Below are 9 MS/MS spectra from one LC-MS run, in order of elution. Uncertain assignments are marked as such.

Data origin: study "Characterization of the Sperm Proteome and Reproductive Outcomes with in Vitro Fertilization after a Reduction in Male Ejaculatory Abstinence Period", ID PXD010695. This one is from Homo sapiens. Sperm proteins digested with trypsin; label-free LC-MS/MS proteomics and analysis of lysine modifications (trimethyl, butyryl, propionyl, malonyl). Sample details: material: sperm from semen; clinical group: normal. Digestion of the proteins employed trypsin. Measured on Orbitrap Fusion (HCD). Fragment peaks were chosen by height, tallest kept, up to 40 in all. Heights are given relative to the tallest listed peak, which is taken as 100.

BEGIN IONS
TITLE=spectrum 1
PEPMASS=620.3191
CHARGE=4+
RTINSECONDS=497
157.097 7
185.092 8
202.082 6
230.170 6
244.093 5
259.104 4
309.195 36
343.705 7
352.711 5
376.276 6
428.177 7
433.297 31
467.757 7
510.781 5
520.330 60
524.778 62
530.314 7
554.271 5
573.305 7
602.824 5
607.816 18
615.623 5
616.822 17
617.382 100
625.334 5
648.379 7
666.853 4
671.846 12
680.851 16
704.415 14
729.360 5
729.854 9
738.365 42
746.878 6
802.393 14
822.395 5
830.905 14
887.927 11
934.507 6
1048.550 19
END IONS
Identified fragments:
- y1 +K(tmt), 376.276
- y2 +G, 433.297
- y3 +S, 520.330
- y4 +P, 617.382
- y4^2, 309.195
- y5 +S, 704.415
- y5^2, 352.711
- b9^2, 666.853
- b13^2, 887.927
- y5-H2O^2, 343.705
- int(SP-CO), 157.097
- int(SP), 185.092
- tag ion, 230.170
Ranked matches:
  (ac)-M(ox)GC(cam)GLRK(tmt)LEDPDDSPSGK(tmt)	20%
  (ac)-M(ox)GC(cam)GLRK(tmt)LEDPDDSSPGK(tmt)	10%
  none of these	70%

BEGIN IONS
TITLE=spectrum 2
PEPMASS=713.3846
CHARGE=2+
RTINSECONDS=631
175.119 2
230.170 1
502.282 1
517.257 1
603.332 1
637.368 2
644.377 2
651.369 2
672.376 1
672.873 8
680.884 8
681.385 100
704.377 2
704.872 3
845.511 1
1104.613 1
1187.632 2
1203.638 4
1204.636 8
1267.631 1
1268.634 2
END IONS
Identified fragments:
- y1 +R, 175.119
- b3 +(tmt)-EK(tmt)E, 845.511
- b5 +QM, 1104.613
- y4-CH4SO, 517.257
- precursor-CH4SO^2, 681.385
- precursor-H2O^2, 704.377
- precursor-NH3^2, 704.872
- tag ion, 230.170
Ranked matches:
  (tmt)-EK(tmt)EQMM(ox)R	85%
  none of these	15%
Molecular formula: C53[13C]8H106N14[15N]2O18S2
Theoretical neutral mass: 1424.7522 Da
Mass error: +1.7 ppm

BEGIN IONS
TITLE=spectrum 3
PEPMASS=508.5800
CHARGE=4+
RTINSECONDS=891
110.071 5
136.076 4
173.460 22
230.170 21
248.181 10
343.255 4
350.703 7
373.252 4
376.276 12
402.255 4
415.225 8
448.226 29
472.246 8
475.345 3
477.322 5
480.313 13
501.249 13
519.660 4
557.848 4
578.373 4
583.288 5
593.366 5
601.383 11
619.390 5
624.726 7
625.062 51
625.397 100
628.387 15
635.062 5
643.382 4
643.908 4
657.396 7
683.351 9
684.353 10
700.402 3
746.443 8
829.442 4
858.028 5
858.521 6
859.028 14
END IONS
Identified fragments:
- y1 +K(tmt), 376.276
- y2 +V, 475.345
- y7^2, 643.908
- b3^2 +(tmt)-AK(tmt)S, 373.252
- b8^3, 519.660
- tag ion, 230.170
Ranked matches:
  (tmt)-AK(tmt)SPVK(tmt)EEVK(tmt)	90%
Molecular formula: C81[13C]16H167N17[15N]4O24
Theoretical neutral mass: 2030.2911 Da
Mass error: -0.1 ppm

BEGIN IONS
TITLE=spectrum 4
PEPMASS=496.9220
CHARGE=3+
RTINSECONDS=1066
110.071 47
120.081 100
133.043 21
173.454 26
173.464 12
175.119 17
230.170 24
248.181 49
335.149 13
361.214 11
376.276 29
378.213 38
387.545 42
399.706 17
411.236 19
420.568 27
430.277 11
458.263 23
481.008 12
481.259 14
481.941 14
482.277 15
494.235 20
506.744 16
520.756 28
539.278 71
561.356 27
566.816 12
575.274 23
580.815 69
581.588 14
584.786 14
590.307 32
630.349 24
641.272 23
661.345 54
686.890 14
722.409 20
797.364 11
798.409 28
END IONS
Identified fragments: no ion series assigned
Ranked matches: no confident match

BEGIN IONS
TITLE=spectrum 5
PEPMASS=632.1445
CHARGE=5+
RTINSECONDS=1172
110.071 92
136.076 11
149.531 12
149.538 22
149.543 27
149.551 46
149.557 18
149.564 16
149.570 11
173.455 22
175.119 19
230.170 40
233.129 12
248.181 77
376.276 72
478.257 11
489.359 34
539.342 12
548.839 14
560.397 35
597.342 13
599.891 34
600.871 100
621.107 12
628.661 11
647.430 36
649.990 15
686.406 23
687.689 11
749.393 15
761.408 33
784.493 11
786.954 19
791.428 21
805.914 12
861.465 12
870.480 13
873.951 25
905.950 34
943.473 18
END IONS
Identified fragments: no ion series assigned
Ranked matches: no confident match

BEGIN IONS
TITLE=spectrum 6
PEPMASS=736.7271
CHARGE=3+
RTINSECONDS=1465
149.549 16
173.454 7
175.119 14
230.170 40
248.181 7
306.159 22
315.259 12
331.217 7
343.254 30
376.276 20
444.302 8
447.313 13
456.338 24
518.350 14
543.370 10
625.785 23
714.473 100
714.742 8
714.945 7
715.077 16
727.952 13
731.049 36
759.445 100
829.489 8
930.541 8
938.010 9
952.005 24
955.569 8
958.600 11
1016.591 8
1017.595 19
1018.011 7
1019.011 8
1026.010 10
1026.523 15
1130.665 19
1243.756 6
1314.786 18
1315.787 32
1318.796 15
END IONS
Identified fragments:
- y1 +R, 175.119
- y2 +M, 306.159
- y10^2, 625.785
- b4, 958.600
- b12^2, 952.005
- precursor-NH3^3, 731.049
- tag ion, 230.170
Ranked matches:
  (tmt)-K(tmt)IEEVRDAMENEMR	60%
  none of these	40%
Looks chimeric with: (tmt)-LLSTDPVAAK(tmt) [z=2] - y1 376.276, y2 447.313, b2 456.338, y3 518.350, b3 543.370, y5 714.473, b5 759.445, y7 930.541, b7 955.569, y9 1130.665

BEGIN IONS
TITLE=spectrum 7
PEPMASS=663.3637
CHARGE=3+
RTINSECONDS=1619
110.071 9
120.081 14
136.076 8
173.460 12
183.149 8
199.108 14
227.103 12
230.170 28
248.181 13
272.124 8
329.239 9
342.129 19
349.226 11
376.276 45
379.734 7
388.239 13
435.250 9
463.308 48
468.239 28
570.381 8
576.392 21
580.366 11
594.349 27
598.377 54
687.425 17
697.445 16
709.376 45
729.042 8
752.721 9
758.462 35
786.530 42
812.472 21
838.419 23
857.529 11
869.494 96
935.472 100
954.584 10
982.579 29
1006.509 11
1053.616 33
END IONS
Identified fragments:
- y1 +K(tmt), 376.276
- y2 +S, 463.308
- y3 +M, 594.349
- y4 +D, 709.376
- y5 +E, 838.419
- y6 +P, 935.472
- y6^2, 468.239
- y7 +A, 1006.509
- b2 +(tmt)-GT, 388.239
- b4 +PI, 598.377
- b5 +V, 697.445
- b6 +D, 812.472
- b7 +G, 869.494
- b8 +L, 982.579
- b9 +A, 1053.616
- b4-H2O, 580.366
- a4, 570.381
- a8, 954.584
- int(TP), 199.108
- int(PE), 227.103
- int(VDG), 272.124
- int(PED), 342.129
- tag ion, 230.170
Ranked matches:
  (tmt)-GTPIVDGLAPEDMSK(tmt)	99%
Molecular formula: C81[13C]8H148N18[15N]2O28S
Theoretical neutral mass: 1987.0702 Da
Mass error: -0.5 ppm
Looks chimeric with: (tmt)-TLTAAAVSGAQPILSK(tmt) [z=3] - y3 576.392, b5 687.425, b6 758.462, y5 786.530, b7 857.529

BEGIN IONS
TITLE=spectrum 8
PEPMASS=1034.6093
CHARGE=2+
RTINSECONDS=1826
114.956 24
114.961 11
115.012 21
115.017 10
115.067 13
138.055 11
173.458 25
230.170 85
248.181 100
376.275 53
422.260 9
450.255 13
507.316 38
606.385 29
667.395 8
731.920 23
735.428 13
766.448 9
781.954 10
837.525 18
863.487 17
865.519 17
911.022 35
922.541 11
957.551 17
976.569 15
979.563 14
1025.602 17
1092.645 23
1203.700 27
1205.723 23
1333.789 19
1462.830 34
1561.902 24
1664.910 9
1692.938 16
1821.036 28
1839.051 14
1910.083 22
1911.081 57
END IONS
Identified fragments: no ion series assigned
Ranked matches: not identified

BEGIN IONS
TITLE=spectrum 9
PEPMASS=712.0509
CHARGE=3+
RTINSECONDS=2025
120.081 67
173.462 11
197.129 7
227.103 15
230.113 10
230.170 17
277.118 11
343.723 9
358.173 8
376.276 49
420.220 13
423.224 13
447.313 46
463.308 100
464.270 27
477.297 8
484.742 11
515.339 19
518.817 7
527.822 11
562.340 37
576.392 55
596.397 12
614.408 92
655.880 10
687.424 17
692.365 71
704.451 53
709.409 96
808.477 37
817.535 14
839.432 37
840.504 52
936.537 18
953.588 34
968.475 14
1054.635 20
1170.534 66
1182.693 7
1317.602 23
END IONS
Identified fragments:
- y1 +K(tmt), 376.276
- y2 +S, 463.308
- y3 +I, 576.392
- y4 +Q, 704.451
- y5 +I, 817.535
- b2 +(tmt)-YA, 464.270
- b4 +PM, 692.365
- b5 +F, 839.432
- b6 +E, 968.475
- b8 +SD, 1170.534
- b9 +F, 1317.602
- y4-NH3, 687.424
- y4-H2O^2, 343.723
- int(FE), 277.118
- imm(F), 120.081
- tag ion, 230.170
Ranked matches:
  (tmt)-YAPMFESDFIQISK(tmt)	99%
Molecular formula: C94[13C]8H154N18[15N]2O27S
Theoretical neutral mass: 2133.1222 Da
Mass error: +4.1 ppm